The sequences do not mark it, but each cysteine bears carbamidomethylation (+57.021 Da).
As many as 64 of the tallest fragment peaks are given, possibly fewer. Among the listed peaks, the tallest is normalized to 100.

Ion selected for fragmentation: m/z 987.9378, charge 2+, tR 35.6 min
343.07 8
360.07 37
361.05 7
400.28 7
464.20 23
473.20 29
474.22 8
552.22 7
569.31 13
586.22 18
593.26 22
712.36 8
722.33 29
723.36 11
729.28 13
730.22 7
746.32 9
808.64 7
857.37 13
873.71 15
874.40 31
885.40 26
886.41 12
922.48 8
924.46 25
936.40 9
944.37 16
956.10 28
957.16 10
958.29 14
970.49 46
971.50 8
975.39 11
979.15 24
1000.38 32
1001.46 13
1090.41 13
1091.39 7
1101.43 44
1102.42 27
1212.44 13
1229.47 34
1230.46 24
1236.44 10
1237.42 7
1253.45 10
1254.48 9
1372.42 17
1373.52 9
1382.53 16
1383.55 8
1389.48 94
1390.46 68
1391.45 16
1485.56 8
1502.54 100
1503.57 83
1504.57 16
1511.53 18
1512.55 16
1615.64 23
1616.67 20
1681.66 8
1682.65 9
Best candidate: NNMILCQTDYEEGLM(+15.99)K (very high, 99%)
PTMs: oxidation on M15 | Backbone bonds with an ion: 11 of 15 | Measured neutral mass: 1973.861 Da | Residues the ladder does not order: N1-M3, G13-L14, M15-K16
Matched peaks: {"y4": 464.20, "y5": 593.26, "y6": 722.33, "y7": 885.40, "y8": 1000.38, "y9": 1101.43, "y10": 1229.47, "y11": 1389.48, "y12": 1502.54, "y13": 1615.64, "y13^2": 808.64, "b3": 360.07, "b4": 473.20, "b5": 586.22, "b6": 746.32, "b7": 874.40, "b8": 975.39, "b9": 1090.41, "b10": 1253.45, "b11": 1382.53, "b12": 1511.53, "b14": 1681.66, "y10-NH3": 1212.44, "y11-NH3": 1372.42, "y12-NH3": 1485.56, "b3-NH3": 343.07, "b5-NH3": 569.31, "b6-NH3": 729.28, "b7-NH3": 857.37, "b8-NH3": 958.29, "b10-NH3": 1236.44, "p-H2O^2": 979.15, "b3 iso1": 361.05, "b4 iso1": 474.22, "y6 iso1": 723.36, "b6-NH3 iso1": 730.22, "y7 iso1": 886.41, "y8 iso1": 1001.46, "b9 iso1": 1091.39, "y9 iso1": 1102.42, "y10 iso1": 1230.46, "b10-NH3 iso1": 1237.42, "b10 iso1": 1254.48, "y11-NH3 iso1": 1373.52, "b11 iso1": 1383.55, "y11 iso1": 1390.46, "y12 iso1": 1503.57, "b12 iso1": 1512.55, "y13 iso1": 1616.67, "b14 iso1": 1682.65}

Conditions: Sample conditions: run type: standard; material: synthetic tryptic peptide pool. Fragmentation: CID; instrument: Orbitrap Fusion ETD. MS2 resolution: low (0.5 m/z tolerance). These are synthetic peptides, not a digest.